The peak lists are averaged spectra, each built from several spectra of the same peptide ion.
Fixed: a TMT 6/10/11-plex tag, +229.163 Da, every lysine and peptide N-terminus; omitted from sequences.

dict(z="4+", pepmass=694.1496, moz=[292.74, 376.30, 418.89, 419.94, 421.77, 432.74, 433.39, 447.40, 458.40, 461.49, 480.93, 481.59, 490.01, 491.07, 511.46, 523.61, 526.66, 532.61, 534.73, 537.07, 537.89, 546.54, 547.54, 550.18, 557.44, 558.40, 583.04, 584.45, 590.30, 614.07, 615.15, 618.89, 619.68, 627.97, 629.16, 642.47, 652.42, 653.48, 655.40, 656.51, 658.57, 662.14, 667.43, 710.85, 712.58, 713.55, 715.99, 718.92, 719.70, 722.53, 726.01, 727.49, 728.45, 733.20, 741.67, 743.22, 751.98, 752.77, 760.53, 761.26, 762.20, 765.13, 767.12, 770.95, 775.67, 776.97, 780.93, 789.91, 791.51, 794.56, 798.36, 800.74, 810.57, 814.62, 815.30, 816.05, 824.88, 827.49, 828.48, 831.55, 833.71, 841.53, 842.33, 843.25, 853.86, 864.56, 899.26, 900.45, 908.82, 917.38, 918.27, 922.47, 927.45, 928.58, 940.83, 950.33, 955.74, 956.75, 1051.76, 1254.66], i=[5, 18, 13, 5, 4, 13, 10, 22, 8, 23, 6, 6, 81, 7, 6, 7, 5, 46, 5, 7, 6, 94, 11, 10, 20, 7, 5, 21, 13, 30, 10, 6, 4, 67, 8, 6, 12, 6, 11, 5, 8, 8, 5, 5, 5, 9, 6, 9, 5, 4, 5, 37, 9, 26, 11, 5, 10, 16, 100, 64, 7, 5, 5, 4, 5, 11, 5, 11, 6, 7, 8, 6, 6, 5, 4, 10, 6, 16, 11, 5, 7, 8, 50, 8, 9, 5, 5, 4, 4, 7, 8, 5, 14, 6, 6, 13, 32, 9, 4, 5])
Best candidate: DLVLGHGGLYPLLQQLNEHAK
P(correct): 99%
Other contenders: none close
Elemental formula: C121[13C]8H207N31[15N]2O34
Theoretical neutral mass: 2772.5692 Da
Share of listed intensity explained: 54%
Order not shown by the fragments: D1-L2, L4-G5, P11-L12, Q15-L16
Peak labels:
- y1, 376.30
- b6(2+), 432.74
- y2, 447.40
- b2, 458.40
- b7(2+), 461.49
- b8(2+), 490.01
- b9(2+), 546.54
- b3, 557.44
- b3 iso1, 558.40
- y3, 584.45
- b10(2+), 627.97
- b4-H2O, 652.42
- b4-H2O iso1, 653.48
- y9(2+), 655.40
- y4, 713.55
- b5, 727.49
- b5 iso1, 728.45
- b12(2+), 733.20
- y11(2+), 760.53
- b13(2+), 789.91
- y5, 827.49
- y5 iso1, 828.48
- y12(2+), 842.33
- b14(2+), 853.86
- b6, 864.56
- y14(2+), 927.45
- y15(2+), 955.74
- b10, 1254.66

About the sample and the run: The specimen is from Zea mays. The technique used to fragment the peptides was CID. Expect fragment mass errors of up to 0.5 m/z.